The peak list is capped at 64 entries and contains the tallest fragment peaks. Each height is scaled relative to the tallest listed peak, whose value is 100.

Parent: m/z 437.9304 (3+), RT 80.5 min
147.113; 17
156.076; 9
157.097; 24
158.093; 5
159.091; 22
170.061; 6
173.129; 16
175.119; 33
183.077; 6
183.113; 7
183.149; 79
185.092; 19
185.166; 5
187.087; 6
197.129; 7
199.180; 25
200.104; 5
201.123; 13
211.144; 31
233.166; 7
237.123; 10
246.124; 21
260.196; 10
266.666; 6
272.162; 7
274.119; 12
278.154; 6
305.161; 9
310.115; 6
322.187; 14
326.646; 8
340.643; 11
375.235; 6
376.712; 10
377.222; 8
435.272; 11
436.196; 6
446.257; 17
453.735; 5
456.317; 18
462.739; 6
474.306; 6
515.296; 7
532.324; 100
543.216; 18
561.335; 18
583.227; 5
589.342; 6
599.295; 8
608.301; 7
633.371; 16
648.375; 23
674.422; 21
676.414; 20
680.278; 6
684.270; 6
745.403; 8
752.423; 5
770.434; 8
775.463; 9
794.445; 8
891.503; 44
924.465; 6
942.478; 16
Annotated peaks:
  147.11 y1+ +K
  260.20 y2+ +L
  456.32 y4+ +PV
  794.45 y7+ +SNH
  891.50 y8+ +P
  446.26 y8++
  211.14 b2+ +LP
  183.15 a2+
  436.20 internal PSNH
Best match: LPPLPSNHPVLK
Estimated probability: 0.99
Formula: C62H102N16O15
Calculated mass: 1310.7711 Da
Share of listed intensity explained: 25%
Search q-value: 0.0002
Precursor neutral mass: 1310.769 Da
Order taken from the database: L1-P2, P3-L4, S6-H8, P9-V10

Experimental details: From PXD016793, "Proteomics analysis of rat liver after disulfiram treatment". The sample is from Rattus norvegicus. Sample conditions: strain: Sprague-Dawley; material: liver; treatment: disulfiram; dose: 100 mg/kg body weight; medium: standard diet; time: 12 weeks. For digestion, trypsin was used. The mass spectrometer used was Q Exactive, with HCD as the fragmentation method.